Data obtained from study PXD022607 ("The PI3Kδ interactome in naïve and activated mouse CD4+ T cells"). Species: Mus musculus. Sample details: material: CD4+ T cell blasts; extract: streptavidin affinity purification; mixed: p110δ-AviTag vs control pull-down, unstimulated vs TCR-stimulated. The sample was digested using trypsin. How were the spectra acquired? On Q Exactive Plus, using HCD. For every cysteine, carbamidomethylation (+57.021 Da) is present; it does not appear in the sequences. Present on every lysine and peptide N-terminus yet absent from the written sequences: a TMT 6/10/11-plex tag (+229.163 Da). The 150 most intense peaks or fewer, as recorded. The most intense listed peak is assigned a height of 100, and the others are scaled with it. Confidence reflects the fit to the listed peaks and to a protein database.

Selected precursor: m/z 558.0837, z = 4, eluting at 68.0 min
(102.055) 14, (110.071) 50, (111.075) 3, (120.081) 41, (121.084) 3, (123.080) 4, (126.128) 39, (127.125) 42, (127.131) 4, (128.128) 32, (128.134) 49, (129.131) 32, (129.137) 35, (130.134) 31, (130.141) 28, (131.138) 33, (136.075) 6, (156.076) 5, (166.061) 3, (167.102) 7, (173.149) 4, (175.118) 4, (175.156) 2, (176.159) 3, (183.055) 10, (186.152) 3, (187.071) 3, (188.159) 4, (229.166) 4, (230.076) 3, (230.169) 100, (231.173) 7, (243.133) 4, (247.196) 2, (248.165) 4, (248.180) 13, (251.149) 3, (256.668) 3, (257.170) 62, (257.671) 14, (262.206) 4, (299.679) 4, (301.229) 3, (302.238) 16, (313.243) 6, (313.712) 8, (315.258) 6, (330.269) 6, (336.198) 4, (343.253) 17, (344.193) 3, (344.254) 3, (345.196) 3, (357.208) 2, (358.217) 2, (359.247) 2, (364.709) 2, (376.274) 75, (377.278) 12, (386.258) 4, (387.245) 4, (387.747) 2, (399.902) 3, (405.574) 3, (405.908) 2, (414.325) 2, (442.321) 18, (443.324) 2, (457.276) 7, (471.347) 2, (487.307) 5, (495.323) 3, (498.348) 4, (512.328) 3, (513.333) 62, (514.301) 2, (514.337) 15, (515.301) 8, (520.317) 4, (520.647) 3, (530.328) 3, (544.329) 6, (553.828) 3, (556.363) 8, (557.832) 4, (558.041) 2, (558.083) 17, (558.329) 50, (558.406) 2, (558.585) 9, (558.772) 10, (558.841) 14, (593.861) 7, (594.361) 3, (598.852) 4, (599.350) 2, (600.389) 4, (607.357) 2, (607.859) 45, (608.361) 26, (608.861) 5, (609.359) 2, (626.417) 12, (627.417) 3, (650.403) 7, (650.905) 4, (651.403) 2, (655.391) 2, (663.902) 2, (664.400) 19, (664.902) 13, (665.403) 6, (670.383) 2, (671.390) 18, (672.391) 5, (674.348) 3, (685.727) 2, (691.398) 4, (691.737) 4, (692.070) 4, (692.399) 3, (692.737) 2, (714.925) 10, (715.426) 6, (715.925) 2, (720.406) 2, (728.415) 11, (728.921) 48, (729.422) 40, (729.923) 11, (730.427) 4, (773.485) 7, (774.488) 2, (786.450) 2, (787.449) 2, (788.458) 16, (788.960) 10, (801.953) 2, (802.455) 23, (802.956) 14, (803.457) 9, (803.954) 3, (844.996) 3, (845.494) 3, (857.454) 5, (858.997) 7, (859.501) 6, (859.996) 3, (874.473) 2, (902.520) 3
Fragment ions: 376.274 -> y1, 513.333 -> y2, 257.170 -> y2^2, 626.417 -> y3, 313.712 -> y3^2, 773.485 -> y4, 387.245 -> y4^2, 902.520 -> y5, 520.317 -> y9^3, 343.253 -> b1, 442.321 -> b2, 556.363 -> b3, 671.390 -> b4, 728.415 -> b5, 857.454 -> b6, 607.859 -> b7^2, 664.400 -> b8^2, 728.921 -> b9^2, 802.455 -> b10^2, 858.997 -> b11^2, 359.247 -> y1-NH3, 495.323 -> y2-H2O, 598.852 -> b7-H2O^2, 655.391 -> b8-H2O^2, 720.406 -> b9-NH3^2, 315.258 -> a1, 414.325 -> a2, 553.828 -> parent-NH3^4, 558.083 -> parent^4, 187.071 -> internal GE, 230.076 -> internal NN(deam), 243.133 -> internal LE, 251.149 -> internal LH, 471.347 -> internal KL, 487.307 -> internal EK, 544.329 -> internal GEK, 600.389 -> internal EKL, 102.055 -> imm. E, 110.071 -> imm. H, 120.081 -> imm. F, 230.169 -> intact tag, 126.128 -> tag reporter, 127.125 -> tag reporter, 127.131 -> tag reporter, 128.128 -> tag reporter, 128.134 -> tag reporter, 129.131 -> tag reporter, 129.137 -> tag reporter, 130.134 -> tag reporter, 130.141 -> tag reporter, 131.138 -> tag reporter, 111.075 -> imm. H iso1, 121.084 -> imm. F iso1, 231.173 -> intact tag iso1, 257.671 -> y2^2 iso1, 344.254 -> b1 iso1, 377.278 -> y1 iso1, 387.747 -> y4^2 iso1, 443.324 -> b2 iso1, 514.337 -> y2 iso1, 520.647 -> y9^3 iso1, 599.350 -> b7-H2O^2 iso1, 608.361 -> b7^2 iso1, 608.861 -> b7^2 iso2, 609.359 -> b7^2 iso3, 627.417 -> y3 iso1, 664.902 -> b8^2 iso1, 665.403 -> b8^2 iso2, 672.391 -> b4 iso1, 729.422 -> b9^2 iso1, 729.923 -> b9^2 iso2, 730.427 -> b9^2 iso3, 774.488 -> y4 iso1, 802.956 -> b10^2 iso1, 803.457 -> b10^2 iso2, 803.954 -> b10^2 iso3, 859.501 -> b11^2 iso1, 859.996 -> b11^2 iso2
Rank 1: LVNN(deam)GEKLEFLHK, 0.99
Modified residues: deamidation on N4; Elemental formula: C94[13C]12H172N21[15N]3O27; Mass error: -3.6 ppm; Intensity explained: 77%; Backbone bonds with an ion: 12 of 12; Measured neutral mass: 2228.306 Da